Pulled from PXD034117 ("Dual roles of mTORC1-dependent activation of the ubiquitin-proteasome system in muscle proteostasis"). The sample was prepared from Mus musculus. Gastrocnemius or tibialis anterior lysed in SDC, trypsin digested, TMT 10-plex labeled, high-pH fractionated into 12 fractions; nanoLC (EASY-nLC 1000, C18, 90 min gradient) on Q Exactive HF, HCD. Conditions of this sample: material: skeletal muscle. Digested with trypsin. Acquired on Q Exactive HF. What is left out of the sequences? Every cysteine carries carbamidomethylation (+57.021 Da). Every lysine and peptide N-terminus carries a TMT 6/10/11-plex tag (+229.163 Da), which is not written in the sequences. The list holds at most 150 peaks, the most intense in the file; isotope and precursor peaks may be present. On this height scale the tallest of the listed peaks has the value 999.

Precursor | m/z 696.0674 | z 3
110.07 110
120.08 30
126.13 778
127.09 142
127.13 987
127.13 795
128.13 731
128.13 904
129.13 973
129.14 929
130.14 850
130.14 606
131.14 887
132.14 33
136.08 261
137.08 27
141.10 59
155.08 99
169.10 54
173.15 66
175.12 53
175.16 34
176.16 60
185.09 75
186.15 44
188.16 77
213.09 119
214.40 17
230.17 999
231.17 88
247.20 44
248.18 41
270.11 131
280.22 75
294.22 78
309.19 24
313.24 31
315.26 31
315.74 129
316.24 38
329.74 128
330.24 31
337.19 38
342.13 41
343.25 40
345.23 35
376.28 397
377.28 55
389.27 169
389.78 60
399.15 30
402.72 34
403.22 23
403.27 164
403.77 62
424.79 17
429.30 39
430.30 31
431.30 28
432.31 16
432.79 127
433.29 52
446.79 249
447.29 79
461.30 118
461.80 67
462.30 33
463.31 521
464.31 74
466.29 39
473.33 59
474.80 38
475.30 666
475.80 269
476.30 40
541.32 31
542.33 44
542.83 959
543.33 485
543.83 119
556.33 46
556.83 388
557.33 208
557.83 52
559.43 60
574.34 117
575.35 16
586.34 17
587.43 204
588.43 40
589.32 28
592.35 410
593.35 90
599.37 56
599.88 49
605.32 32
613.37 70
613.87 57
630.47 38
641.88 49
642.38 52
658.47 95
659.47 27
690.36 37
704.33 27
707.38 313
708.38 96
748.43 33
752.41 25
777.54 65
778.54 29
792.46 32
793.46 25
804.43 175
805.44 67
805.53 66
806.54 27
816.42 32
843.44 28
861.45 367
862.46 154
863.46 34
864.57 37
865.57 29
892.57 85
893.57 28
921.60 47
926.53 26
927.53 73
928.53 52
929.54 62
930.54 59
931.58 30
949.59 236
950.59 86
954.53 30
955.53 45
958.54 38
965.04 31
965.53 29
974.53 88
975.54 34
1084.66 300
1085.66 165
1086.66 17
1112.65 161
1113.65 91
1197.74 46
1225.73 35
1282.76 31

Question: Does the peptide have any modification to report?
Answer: No, none.

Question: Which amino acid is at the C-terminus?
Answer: The residue is lysine (K).

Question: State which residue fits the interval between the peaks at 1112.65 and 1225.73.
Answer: The match is leucine or isoleucine (L/I): gap 113.08, residue mass 113.08.

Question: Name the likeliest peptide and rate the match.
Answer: {"KAFSGYLGPDESK": "near certain"}

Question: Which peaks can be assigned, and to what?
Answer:
120.08	imm. F
126.13	reporter ion
127.09	int(GP-CO)
127.13	reporter ion
127.13	reporter ion
128.13	reporter ion
128.13	reporter ion
129.13	reporter ion
129.14	reporter ion
130.14	reporter ion
130.14	reporter ion
131.14	reporter ion
132.14	reporter ion M+1
136.08	imm. Y
137.08	imm. Y M+1
155.08	int(GP)
185.09	int(PD-CO)
213.09	int(PD)
230.17	tag ion
231.17	tag ion M+1
270.11	int(GPD)
294.22	b1^2
329.74	b2^2
330.24	b2^2 M+1
342.13	int(PDE)
376.28	y1
377.28	y1 M+1
399.15	int(GPDE)
402.72	y5^2
403.22	y5^2 M+1
403.27	b3^2
403.77	b3^2 M+1
446.79	b4^2
447.29	b4^2 M+1
463.31	y2
464.31	y2 M+1
466.29	b5-H2O^2
475.30	b5^2
475.80	b5^2 M+1
476.30	b5^2 M+2
556.83	b6^2
557.33	b6^2 M+1
557.83	b6^2 M+2
559.43	a1
574.34	y3-H2O
575.35	y3-H2O M+1
587.43	b1
588.43	b1 M+1
592.35	y3
593.35	y3 M+1
613.37	b7^2
613.87	b7^2 M+1
630.47	a2
641.88	b8^2
642.38	b8^2 M+1
658.47	b2
659.47	b2 M+1
690.36	y4-NH3
707.38	y4
708.38	y4 M+1
777.54	a3
778.54	a3 M+1
804.43	y5
843.44	y6-H2O
861.45	y6
862.46	y6 M+1
863.46	y6 M+2
864.57	a4
865.57	a4 M+1
892.57	b4
893.57	b4 M+1
921.60	a5
931.58	b5-H2O
949.59	b5
950.59	b5 M+1
974.53	y7
975.54	y7 M+1
1084.66	a6
1085.66	a6 M+1
1086.66	a6 M+2
1112.65	b6
1113.65	b6 M+1
1197.74	a7
1225.73	b7
1282.76	b8

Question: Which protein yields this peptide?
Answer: S-formylglutathione hydrolase (Esd, Q9R0P3), residues 186 to 198.

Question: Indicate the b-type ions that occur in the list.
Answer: b1, b2, b3, b4, b5, b6, b7 and b8.